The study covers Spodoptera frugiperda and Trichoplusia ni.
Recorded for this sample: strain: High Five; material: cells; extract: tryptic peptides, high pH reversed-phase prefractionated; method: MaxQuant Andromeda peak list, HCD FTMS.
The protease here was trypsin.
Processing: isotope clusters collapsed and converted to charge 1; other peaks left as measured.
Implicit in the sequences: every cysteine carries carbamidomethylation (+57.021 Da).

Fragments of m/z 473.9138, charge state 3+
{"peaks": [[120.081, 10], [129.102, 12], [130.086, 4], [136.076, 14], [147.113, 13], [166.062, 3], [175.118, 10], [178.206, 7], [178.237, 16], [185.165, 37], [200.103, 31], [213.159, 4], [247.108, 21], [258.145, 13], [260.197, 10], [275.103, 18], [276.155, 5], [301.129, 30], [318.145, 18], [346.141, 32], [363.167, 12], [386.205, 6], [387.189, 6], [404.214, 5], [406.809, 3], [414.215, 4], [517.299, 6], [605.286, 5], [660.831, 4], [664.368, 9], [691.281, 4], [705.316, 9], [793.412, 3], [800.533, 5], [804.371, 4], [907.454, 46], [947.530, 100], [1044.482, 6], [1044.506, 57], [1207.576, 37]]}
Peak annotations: {"y1+": 147.113, "y2+": 276.155, "y3+": 404.214, "y4+": 517.299, "y5+": 664.368, "y6+": 793.412, "y7+": 907.454, "y8+": 1044.506, "y9+": 1207.576, "y10++": 660.831, "b2+": 213.159, "y1-H2O+": 129.102, "y1-NH3+": 130.086, "y2-H2O+": 258.145, "y3-H2O+": 386.205, "y3-NH3+": 387.189, "a2+": 185.165, "int. YH": 301.129, "int. IYH": 414.215, "imm F": 120.081, "imm Y": 136.076}
Proposed peptide: VIYHNEFLQEK
Reliability: 99%
Not ruled out: n/a
PTMs: none | Calculated monoisotopic mass: 1418.7194 Da | Precursor mass error: +0.1 ppm | Matched intensity: 51% | Backbone bonds with an ion: 10 of 10 | Protein: Mannosyltransferase (LOC113501982, A0A7E5WEJ1) | Location: 190-200 | Organism: Trichoplusia ni